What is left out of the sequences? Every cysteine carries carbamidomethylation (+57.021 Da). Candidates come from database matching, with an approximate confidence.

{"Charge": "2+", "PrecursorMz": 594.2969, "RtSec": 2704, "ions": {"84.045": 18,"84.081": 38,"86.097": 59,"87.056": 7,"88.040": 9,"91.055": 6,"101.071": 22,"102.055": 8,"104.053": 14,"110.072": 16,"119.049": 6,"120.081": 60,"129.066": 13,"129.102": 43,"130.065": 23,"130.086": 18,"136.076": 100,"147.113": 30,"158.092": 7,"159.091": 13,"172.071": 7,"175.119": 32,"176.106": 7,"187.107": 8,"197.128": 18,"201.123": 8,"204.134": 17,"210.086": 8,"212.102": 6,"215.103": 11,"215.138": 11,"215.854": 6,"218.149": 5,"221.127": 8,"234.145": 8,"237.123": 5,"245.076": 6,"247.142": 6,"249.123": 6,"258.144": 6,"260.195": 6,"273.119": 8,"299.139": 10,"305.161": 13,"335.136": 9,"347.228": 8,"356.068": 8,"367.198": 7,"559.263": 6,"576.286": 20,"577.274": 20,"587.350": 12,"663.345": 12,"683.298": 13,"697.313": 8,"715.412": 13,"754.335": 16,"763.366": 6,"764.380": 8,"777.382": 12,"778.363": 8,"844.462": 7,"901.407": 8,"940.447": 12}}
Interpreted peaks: y1 (147.113), y2 (260.195), y7 (587.350), y9 (715.412), y10 (844.462), b2 (215.103), y1-H2O (129.102), y1-NH3 (130.086), a2 (187.107), imm E-H2O (84.045), imm K-NH3 (84.081), imm L/I (86.097), imm D (88.040), imm E (102.055)
Candidate sequences: {"VDEEGAGAAAGLK": 0.99}
Mods: none; Precursor mass error: -3.1 ppm; Bond coverage: 6 of 12; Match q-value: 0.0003; From protein: Probable periplasmic serine endoprotease DegP-like (htrA, D8DWJ3); Taxon: Segatella baroniae; Order not shown by the fragments: V1-D2, G5-A6, G7-G11

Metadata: This sample is of Segatella baroniae B14 origin. Conditions of this sample: strain: B14; material: cells; medium: M2-B. Digestion enzyme: trypsin. Acquisition: HCD on Q Exactive HF.